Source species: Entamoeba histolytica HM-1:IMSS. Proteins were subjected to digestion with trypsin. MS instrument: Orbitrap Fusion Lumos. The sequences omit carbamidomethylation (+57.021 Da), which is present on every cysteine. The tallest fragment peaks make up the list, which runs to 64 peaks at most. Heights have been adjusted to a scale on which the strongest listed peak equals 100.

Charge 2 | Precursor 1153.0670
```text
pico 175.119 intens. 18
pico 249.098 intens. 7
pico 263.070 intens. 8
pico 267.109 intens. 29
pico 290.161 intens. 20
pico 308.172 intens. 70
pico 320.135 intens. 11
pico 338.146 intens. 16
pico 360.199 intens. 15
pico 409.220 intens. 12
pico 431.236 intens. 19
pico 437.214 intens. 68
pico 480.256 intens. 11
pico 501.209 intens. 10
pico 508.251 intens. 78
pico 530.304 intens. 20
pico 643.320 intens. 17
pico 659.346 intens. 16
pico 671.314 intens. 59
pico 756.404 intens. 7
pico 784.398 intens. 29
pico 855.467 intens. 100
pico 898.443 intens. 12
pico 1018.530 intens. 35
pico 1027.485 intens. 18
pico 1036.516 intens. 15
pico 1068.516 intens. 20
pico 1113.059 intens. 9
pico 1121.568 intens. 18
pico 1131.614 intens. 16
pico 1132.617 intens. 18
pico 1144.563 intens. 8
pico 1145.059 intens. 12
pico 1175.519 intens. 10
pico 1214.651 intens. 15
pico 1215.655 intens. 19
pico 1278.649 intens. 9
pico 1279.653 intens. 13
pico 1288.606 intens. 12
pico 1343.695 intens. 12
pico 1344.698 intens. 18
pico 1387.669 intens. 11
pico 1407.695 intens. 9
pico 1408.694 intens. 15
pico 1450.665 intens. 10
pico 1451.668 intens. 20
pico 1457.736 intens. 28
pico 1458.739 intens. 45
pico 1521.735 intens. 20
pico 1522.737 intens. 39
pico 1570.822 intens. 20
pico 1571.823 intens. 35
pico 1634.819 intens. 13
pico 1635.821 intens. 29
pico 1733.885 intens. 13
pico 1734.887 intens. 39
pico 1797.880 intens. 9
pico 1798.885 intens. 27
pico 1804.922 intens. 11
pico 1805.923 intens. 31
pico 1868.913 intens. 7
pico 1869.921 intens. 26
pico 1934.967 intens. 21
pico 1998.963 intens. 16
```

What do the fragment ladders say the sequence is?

The precursor sits at m/z 1153.0670 with charge 2+, so the neutral mass is 2304.119 Da.

Reading from the C-terminal end, the y series starts at water plus a proton (19.018):
y1 175.119: +156.101 = R
y3 360.199: +185.080 = possibly A + N, or G + Q (order not shown)
y4 431.236: +71.037 = A
y5 530.304: +99.068 = V
y6 659.346: +129.042 = E
y8 855.467: +196.121 = possibly P + V (order not shown)
y9 1018.530: +163.063 = Y
y10 1131.614: +113.084 = L/I
y11 1278.649: +147.035 = M(+15.99)
y12 1407.695: +129.046 = E
y13 1521.735: +114.040 = N
y14 1634.819: +113.084 = L/I
y15 1797.880: +163.061 = Y
y16 1868.913: +71.033 = A
Spacing between the final y ion and MH+: 436.21 = a gap, left open

b ladder, read from the N-terminal end, beginning with a proton (1.007):
b? 308.172: +307.165 = a gap, left open
b? 437.214: +129.042 = E
b? 508.251: +71.037 = A
b? 671.314: +163.063 = Y
b? 784.398: +113.084 = L/I
b? 898.443: +114.045 = N
b? 1027.485: +129.042 = E
b? 1450.665: +423.180 = a gap, left open

These singly charged ions give only part of the sequence: {307.165}EAYLNEM[Oxidation]LY{196.121}EVA{185.080}R. L is written for L/I.

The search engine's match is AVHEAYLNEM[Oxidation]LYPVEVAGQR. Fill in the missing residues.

307.165 Da is AVH, whose residues add up to 307.164.
196.121 Da is PV, whose residues add up to 196.121.
185.080 Da is GQ, whose residues add up to 185.080.
The peptide's calculated mass is 2304.121 Da.

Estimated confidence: 0.99
Annotated peaks:
175.119  y1
360.199  y3
431.236  y4
530.304  y5
659.346  y6
855.467  y8
1018.530  y9
1131.614  y10
1278.649  y11
1407.695  y12
1521.735  y13
1634.819  y14
1797.880  y15
1868.913  y16
308.172  b3
437.214  b4
508.251  b5
671.314  b6
784.398  b7
898.443  b8
1027.485  b9
1450.665  b12
1214.651  y11-CH4SO
1343.695  y12-CH4SO
1457.736  y13-CH4SO
1570.822  y14-CH4SO
1733.885  y15-CH4SO
1804.922  y16-CH4SO
290.161  b3-H2O
409.220  a4
480.256  a5
643.320  a6
756.404  a7
1144.563  parent-NH3++
249.098  internal HE-H2O
267.109  internal HE
320.135  internal HEA-H2O
338.146  internal HEA
501.209  internal HEAY
1132.617  y10 13C
1145.059  parent-NH3++ 13C
1215.655  y11-CH4SO 13C
1279.653  y11 13C
1344.698  y12-CH4SO 13C
1408.694  y12 13C
1458.739  y13-CH4SO 13C
1571.823  y14-CH4SO 13C